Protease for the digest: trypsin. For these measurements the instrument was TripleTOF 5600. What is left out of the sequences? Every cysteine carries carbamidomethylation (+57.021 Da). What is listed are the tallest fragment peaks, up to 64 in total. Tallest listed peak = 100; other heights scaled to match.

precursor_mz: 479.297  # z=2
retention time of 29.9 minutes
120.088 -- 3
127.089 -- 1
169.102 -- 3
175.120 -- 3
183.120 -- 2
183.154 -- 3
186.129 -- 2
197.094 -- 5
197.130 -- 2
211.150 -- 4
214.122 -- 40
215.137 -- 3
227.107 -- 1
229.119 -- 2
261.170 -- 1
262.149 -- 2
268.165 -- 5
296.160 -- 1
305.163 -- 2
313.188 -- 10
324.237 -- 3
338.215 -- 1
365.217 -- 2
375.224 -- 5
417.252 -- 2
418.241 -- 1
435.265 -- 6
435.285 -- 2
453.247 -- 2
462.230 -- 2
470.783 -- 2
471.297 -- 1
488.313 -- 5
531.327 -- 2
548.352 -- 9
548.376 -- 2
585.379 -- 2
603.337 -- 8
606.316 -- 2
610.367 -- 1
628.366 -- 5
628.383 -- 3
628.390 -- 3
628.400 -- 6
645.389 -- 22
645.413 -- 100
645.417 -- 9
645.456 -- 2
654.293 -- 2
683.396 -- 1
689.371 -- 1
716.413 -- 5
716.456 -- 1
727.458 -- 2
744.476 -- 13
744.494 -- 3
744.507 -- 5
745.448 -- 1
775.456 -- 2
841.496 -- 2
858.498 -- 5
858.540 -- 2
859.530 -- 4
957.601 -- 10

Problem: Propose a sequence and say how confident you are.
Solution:
  VNVPILFR (99%)

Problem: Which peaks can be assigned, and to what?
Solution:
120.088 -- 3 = ?
127.089 -- 1 = ?
169.102 -- 3 = ?
175.120 -- 3 = y1
183.120 -- 2 = ?
183.154 -- 3 = ?
186.129 -- 2 = ?
197.094 -- 5 = b2-NH3
197.130 -- 2 = internal-VP
211.150 -- 4 = ?
214.122 -- 40 = b2
215.137 -- 3 = ?
227.107 -- 1 = ?
229.119 -- 2 = ?
261.170 -- 1 = ?
262.149 -- 2 = ?
268.165 -- 5 = ?
296.160 -- 1 = b3-NH3
305.163 -- 2 = y2-NH3
313.188 -- 10 = b3
324.237 -- 3 = ?
338.215 -- 1 = ?
365.217 -- 2 = ?
375.224 -- 5 = ?
417.252 -- 2 = ?
418.241 -- 1 = y3-NH3
435.265 -- 6 = y3
435.285 -- 2 = ?
453.247 -- 2 = ?
462.230 -- 2 = ?
470.783 -- 2 = p-NH3 2+
471.297 -- 1 = internal-PILF
488.313 -- 5 = ?
531.327 -- 2 = y4-NH3
548.352 -- 9 = y4
548.376 -- 2 = ?
585.379 -- 2 = ?
603.337 -- 8 = ?
606.316 -- 2 = ?
610.367 -- 1 = ?
628.366 -- 5 = ?
628.383 -- 3 = y5-NH3
628.390 -- 3 = ?
628.400 -- 6 = ?
645.389 -- 22 = ?
645.413 -- 100 = y5
645.417 -- 9 = ?
645.456 -- 2 = ?
654.293 -- 2 = ?
683.396 -- 1 = ?
689.371 -- 1 = ?
716.413 -- 5 = ?
716.456 -- 1 = ?
727.458 -- 2 = y6-NH3
744.476 -- 13 = y6
744.494 -- 3 = ?
744.507 -- 5 = ?
745.448 -- 1 = ?
775.456 -- 2 = ?
841.496 -- 2 = y7-NH3
858.498 -- 5 = ?
858.540 -- 2 = ?
859.530 -- 4 = ?
957.601 -- 10 = ?

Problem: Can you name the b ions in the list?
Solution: b2 and b3.

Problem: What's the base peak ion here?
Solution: m/z 645.413, ion y5, the last 5 residues (PILFR), charge 1+.

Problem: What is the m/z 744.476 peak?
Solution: m/z 744.476 represents y6, namely the last 6 residues (VPILFR), charge 1+.

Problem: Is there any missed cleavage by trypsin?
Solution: Count: 0.